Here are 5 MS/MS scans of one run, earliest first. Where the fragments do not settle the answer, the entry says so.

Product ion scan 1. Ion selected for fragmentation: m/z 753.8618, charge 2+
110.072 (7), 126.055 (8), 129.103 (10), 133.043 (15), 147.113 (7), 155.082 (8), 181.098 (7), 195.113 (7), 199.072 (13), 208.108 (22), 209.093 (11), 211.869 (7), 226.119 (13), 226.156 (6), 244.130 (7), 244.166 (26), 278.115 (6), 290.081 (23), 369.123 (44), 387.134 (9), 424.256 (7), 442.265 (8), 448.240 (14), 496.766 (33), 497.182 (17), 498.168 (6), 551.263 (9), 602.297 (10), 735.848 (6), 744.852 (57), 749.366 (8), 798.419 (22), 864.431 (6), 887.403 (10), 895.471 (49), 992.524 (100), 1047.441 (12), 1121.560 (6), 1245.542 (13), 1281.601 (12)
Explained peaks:
147.113 → y1
244.166 → y2
442.265 → y4
602.297 → y5
798.419 → y7
895.471 → y8
448.240 → y8^2
992.524 → y9
496.766 → y9^2
1121.560 → y10
1281.601 → y11
226.119 → b2
129.103 → y1-18
226.156 → y2-18
424.256 → y4-18
208.108 → b2-18
209.093 → b2-17
369.123 → b3-17
497.182 → b4-18
498.168 → b4-17
887.403 → b8-18
1047.441 → b9-18
1245.542 → b11-18
744.852 → parent-18^2
195.113 → internal PP
290.081 → internal C[Carbamidomethyl]Q[Deamidated]
387.134 → internal PC[Carbamidomethyl]Q[Deamidated]
551.263 → internal PPPVC[Carbamidomethyl]
133.043 → imm(C(cam))
Candidates, best first: {"QPC[Carbamidomethyl]Q[Deamidated]PPPVC[Carbamidomethyl]PTPK": 0.99}
Mods: carbamidomethylation on C3, deamidation on Q4 and carbamidomethylation on C9

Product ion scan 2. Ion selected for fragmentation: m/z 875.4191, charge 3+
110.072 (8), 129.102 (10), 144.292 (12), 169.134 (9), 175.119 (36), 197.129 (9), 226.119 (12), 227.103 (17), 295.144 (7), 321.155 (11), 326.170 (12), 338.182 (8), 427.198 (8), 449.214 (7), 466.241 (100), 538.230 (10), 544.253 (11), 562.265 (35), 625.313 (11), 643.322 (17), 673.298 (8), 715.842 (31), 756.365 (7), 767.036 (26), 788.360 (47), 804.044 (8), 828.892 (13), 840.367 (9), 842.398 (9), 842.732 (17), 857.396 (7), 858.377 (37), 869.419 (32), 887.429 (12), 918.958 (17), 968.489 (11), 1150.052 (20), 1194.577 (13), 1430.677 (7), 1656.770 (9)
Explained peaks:
562.265 → y5
788.360 → y7
887.429 → y8
1430.677 → y13
715.842 → y13^2
1656.770 → y15
828.892 → y15^2
1150.052 → y21^2
767.036 → y21^3
842.398 → y23^3
197.129 → b2
326.170 → b3
869.419 → b8
968.489 → b9
1194.577 → b11
918.958 → b17^2
129.102 → y1-18
544.253 → y5-18
673.298 → y6-18
169.134 → a2
227.103 → internal PE
643.322 → internal PGC[Carbamidomethyl]TKV
842.732 → y23^3 isotope
Candidates, best first: {"VPEPGC[Carbamidomethyl]TKVPEPGC[Carbamidomethyl]TKVPEPGC[Carbamidomethyl]TK": 0.90}
Mods: carbamidomethylation on C6, carbamidomethylation on C14 and carbamidomethylation on C22
Protein's organism: Homo sapiens

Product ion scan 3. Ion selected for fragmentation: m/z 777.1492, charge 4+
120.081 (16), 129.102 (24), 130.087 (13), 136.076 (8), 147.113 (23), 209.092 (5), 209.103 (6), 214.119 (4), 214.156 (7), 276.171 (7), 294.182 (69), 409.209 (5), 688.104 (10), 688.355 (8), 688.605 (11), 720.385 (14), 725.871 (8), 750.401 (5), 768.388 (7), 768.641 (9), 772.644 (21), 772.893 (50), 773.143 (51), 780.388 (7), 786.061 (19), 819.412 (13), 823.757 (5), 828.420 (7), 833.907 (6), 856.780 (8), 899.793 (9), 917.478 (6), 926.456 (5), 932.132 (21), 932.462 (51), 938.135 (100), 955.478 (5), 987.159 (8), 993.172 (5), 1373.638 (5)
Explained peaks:
147.113 → y1
294.182 → y2
409.209 → y3
750.401 → y6
725.871 → y12^2
833.907 → y14^2
688.104 → y24^4
955.478 → y25^3
993.172 → y26^3
720.385 → b13^2
828.420 → b15^2
786.061 → b21^3
823.757 → b22^3
856.780 → b23^3
899.793 → b24^3
938.135 → b25^3
987.159 → b26^3
129.102 → y1-18
130.087 → y1-17
276.171 → y2-18
819.412 → b15-18^2
214.156 → a2
772.644 → parent-18^4
772.893 → parent-17^4
120.081 → imm(F)
688.355 → y24^4 isotope
688.605 → y24^4 2nd isotope
773.143 → parent-17^4 isotope
Candidates, best first: {"QLDSIVGERGRLDSELRGMQDLVEDFK": 0.90}
Mods: none
Protein's organism: Homo sapiens

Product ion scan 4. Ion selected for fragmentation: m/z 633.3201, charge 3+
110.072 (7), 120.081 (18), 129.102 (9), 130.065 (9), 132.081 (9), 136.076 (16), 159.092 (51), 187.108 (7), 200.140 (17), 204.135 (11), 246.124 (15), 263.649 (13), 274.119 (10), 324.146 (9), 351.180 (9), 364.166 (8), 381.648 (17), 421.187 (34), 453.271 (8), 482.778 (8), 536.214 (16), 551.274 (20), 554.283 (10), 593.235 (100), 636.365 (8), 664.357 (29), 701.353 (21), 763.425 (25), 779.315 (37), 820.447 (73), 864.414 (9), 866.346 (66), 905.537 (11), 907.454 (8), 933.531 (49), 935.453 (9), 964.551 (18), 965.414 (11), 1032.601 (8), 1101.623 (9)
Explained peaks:
204.135 → y2
364.166 → y3
421.187 → y4
536.214 → y5
593.235 → y6
779.315 → y7
866.346 → y8
965.414 → y9
551.274 → b4
664.357 → b5
763.425 → b6
820.447 → b7
933.531 → b8
1032.601 → b9
129.102 → y1-18
187.108 → y2-17
381.648 → y7-17^2
1101.623 → b10-18
200.140 → a2
636.365 → a5
905.537 → a8
246.124 → internal SW-28
274.119 → internal SW
324.146 → internal WH
110.072 → imm(H)
159.092 → imm(W)
Candidates, best first: {"NIWHLVGIVSWGDGC[Carbamidomethyl]GK": 0.99}
Mods: carbamidomethylation on C15
Protein's organism: Homo sapiens

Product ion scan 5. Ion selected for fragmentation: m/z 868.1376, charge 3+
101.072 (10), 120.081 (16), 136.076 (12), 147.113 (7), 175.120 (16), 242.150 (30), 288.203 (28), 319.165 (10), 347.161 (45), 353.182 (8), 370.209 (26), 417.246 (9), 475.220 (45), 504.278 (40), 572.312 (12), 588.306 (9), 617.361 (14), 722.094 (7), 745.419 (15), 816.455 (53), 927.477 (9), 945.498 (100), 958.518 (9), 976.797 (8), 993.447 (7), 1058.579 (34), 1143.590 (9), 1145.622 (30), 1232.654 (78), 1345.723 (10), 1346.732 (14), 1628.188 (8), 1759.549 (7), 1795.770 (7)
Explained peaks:
175.120 → y1
288.203 → y2
417.246 → y3
504.278 → y4
617.361 → y5
745.419 → y6
816.455 → y7
945.498 → y8
1058.579 → y9
1145.622 → y10
1232.654 → y11
1345.723 → y12
927.477 → y8-18
572.312 → b5-17
242.150 → internal LQ
370.209 → internal QLQ
101.072 → imm(Q)
136.076 → imm(Y)
1346.732 → y12 isotope
Candidates, best first: {"YALQLQQIQGLISSIEAQLSELR as its M+1 isotope": 0.25, "YALQLQQIQ[Deamidated]GLISSIEAQLSELR": 0.15, "YALQLQ[Deamidated]QIQGLISSIEAQLSELR": 0.15, "YALQ[Deamidated]LQQIQGLISSIEAQLSELR": 0.15, "another sequence or form": 0.30}

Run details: The origin of the sample is Homo sapiens. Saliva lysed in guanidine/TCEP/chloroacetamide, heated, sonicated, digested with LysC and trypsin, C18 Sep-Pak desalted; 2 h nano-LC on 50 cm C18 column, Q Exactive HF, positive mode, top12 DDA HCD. Experimental condition: material: stimulated saliva; extract: LysC and trypsin digest; method: nano-LC C18 reversed phase, Q Exactive HF, top12 DDA HCD. Protease used: trypsin. Method used for fragmentation: HCD.